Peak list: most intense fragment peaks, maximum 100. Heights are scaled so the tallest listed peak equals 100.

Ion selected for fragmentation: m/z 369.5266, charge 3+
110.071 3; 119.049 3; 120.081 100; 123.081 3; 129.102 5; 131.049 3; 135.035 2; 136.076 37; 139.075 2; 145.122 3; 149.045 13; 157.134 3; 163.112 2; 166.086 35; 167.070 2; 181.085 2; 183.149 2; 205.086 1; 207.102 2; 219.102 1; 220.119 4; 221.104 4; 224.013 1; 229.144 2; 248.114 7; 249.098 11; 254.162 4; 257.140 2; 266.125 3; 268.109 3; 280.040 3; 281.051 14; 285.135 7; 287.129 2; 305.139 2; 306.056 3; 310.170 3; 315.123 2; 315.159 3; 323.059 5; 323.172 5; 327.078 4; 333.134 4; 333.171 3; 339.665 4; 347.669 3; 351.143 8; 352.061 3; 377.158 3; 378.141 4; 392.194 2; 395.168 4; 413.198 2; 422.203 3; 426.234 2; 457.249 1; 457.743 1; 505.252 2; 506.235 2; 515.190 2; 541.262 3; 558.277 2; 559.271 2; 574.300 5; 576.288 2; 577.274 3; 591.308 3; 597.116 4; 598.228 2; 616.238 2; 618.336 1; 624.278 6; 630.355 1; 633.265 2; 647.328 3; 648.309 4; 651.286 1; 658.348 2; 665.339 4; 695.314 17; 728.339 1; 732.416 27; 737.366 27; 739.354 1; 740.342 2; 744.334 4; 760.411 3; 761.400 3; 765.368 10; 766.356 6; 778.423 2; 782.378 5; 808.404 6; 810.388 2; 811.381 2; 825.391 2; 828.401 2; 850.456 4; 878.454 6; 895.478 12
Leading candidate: QHEKAALYF - 99%
Modifications: none; Mass error: +2.1 ppm; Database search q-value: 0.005; Protein: Cell division cycle protein 23 homolog (CDC23, Q9UJX2); Position in protein: 346-354; Organism: Homo sapiens; Precursor neutral mass: 1105.558 Da
Fragment assignments: 166.086 is y1, 266.125 is b2, 395.168 is b3, 665.339 is b6, 333.171 is b6²⁺, 778.423 is b7, 248.114 is b2-H2O, 249.098 is b2-NH3, 377.158 is b3-H2O, 378.141 is b3-NH3, 505.252 is b4-H2O, 506.235 is b4-NH3, 576.288 is b5-H2O, 577.274 is b5-NH3, 647.328 is b6-H2O, 648.309 is b6-NH3, 760.411 is b7-H2O, 761.400 is b7-NH3, 110.071 is imm H, 120.081 is imm F, 136.076 is imm Y

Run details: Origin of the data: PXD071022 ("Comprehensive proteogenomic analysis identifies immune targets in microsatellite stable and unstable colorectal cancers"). This sample is of Homo sapiens origin. The sample: material: primary tumor tissue (colon); clinical group: colorectal adenocarcinoma; extract: HLA class I peptides (W6/32 immunoprecipitation). Undigested sample; no protease applied. Acquisition instrument: Orbitrap Ascend.